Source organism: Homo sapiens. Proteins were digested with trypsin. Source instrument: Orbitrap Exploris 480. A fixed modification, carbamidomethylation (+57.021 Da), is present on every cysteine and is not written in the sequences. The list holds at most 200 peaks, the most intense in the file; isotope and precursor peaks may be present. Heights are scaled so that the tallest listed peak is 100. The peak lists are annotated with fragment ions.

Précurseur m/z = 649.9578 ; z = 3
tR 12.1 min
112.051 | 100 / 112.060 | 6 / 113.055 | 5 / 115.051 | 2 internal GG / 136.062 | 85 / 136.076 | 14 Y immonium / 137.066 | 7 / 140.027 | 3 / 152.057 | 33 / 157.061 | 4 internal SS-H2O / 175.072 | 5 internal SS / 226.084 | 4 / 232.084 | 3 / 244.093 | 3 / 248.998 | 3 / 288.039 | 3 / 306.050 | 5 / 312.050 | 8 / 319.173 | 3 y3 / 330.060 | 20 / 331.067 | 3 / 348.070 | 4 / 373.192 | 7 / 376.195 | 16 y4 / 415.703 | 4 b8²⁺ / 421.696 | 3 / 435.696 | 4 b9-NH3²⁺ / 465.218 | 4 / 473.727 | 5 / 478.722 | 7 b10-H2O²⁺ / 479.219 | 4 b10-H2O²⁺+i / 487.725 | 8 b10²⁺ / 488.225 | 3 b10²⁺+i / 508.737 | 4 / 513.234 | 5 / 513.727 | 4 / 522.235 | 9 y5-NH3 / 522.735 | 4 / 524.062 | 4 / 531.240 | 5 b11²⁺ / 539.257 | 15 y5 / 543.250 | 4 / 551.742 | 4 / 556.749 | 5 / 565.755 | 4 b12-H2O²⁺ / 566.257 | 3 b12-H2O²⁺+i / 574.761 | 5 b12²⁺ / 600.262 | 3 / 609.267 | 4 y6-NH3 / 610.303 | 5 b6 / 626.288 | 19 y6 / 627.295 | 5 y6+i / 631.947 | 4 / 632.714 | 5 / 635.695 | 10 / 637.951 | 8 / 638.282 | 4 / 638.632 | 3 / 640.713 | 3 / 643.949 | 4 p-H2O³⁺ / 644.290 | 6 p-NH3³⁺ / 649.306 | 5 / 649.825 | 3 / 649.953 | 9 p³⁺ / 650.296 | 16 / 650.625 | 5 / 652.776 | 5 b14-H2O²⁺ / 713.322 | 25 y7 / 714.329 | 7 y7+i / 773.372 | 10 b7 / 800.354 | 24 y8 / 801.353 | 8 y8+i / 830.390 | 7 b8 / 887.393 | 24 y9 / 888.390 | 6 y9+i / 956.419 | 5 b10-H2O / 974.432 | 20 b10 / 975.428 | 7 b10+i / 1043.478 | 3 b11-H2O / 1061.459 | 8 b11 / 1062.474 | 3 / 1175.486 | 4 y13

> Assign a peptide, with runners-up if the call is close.
PRNQGGYGGSSSSSSYGSGR, 99%

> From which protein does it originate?
Heterogeneous nuclear ribonucleoprotein A1 (HNRNPA1, P09651), residues 351 to 370 (not unique: other genes encoding it, 1).